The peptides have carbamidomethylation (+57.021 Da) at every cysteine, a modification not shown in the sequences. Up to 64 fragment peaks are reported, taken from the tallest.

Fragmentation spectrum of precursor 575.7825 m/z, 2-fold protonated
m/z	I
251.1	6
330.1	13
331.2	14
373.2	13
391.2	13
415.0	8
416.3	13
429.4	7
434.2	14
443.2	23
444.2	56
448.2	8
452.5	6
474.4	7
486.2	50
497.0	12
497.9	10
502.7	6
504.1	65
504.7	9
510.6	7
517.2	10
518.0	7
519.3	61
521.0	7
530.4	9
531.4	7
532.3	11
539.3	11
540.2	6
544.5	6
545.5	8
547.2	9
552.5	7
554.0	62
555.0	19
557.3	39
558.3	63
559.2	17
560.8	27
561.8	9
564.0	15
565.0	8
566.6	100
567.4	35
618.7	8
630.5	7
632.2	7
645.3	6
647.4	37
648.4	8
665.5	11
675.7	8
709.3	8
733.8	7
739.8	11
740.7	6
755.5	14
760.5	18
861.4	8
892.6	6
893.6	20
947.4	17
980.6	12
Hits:
* [Carbamyl]-DMTLQPFAGK 80%
Observed mass: 1149.550 Da
Interpreted peaks: b3-H2O (373.2); b3 (391.2); b4-H2O (486.2); y9(2+) (497.0); b4 (504.1); y5 (519.3); p-H2O(2+) (566.6); b5 (632.2); y6 (647.4); y6 M+1 (648.4); y7 (760.5); y8 (861.4); b8 (947.4)

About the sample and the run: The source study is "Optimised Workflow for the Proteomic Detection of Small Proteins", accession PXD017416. Material from Bacillus subtilis subsp. subtilis str. 168 was analysed. Sample conditions: strain: 168 trp+; material: cells; extract: Lys-C digest; method: LTQ Orbitrap Elite, CID. The spectra were recorded with CID fragmentation. Fragment m/z values are accurate only to about 0.5.